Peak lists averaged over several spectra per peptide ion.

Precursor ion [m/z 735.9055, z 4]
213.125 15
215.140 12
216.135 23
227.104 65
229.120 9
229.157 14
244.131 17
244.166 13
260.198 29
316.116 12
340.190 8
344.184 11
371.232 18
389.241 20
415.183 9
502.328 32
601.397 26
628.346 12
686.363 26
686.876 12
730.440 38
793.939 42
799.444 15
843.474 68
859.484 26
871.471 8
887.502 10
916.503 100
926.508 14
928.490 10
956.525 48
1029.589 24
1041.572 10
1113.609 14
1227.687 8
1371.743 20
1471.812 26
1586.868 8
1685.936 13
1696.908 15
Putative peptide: SKPEMLIELFRIEVPEIGEEVIEIK, 0.99
PTMs: none | Monoisotopic mass: 2939.5929 Da | Source protein: Transcription termination/antitermination protein NusA (nusA, P0AFF6) | Taxon: Escherichia coli | Residues whose order the peaks leave open: S1-K2, P3-L6, F10-E13, P15-E16, I24-K25
Fragment assignments: 916.503 y8; 843.474 b14++; 227.104 internal PE; 956.525 b16++; 793.939 b13++; 730.440 y6; 502.328 y4; 260.198 y2; 859.484 y7; 601.397 y5; 686.363 b6; 1029.589 y9; 216.135 b2; 389.241 y3; 371.232 y3-H2O; 799.444 b7; 1685.936 b14; 628.346 y11++; 316.116 internal GEE; 928.490 b8; 1041.572 b9; 229.120 internal EV; 415.183 internal GEEV; 340.190 internal PEI; 1586.868 b13

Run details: This one is from Escherichia coli. MS/MS fragmentation: HCD.